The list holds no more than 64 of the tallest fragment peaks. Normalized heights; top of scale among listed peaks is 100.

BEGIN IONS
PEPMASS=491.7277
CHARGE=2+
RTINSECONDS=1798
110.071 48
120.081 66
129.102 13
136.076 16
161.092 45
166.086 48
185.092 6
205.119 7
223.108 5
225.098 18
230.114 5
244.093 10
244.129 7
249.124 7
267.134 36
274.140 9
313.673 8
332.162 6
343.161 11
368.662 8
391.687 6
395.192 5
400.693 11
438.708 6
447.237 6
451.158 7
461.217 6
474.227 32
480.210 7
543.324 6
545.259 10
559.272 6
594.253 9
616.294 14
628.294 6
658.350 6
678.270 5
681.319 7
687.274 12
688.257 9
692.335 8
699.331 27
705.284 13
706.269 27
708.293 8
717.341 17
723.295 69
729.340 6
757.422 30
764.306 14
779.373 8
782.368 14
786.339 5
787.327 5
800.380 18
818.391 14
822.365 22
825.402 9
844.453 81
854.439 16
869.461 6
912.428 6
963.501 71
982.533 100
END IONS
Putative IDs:
1) YSTQNEVAA (confidence 95%)
Monoisotopic mass: 981.4403 Da; Error: +0.5 ppm; Matched intensity: 18%; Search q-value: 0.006; Species: Homo sapiens; Measured neutral mass: 981.441 Da; Residues whose order the peaks leave open: Y1-Q4
Matched peaks:
y2 +AA: 161.092
b4: 480.210
b5 +N: 594.253
b6 +E: 723.295
b7 +V: 822.365
b6-H2O: 705.284
b6-NH3: 706.269
a2: 223.108
immonium Y: 136.076
Looks chimeric with: ASKEEATTF, charge 2, m/z 492.24; its peaks: y1 166.086, y2 267.134, b5 545.259, b6 616.294, b7 717.341, b8 818.391, y7 825.402, y8 912.428

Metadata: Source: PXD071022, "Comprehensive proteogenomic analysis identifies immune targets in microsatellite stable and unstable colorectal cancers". Sample origin: Homo sapiens. No protease digestion was performed before the peptides were measured. These spectra were measured on Orbitrap Ascend.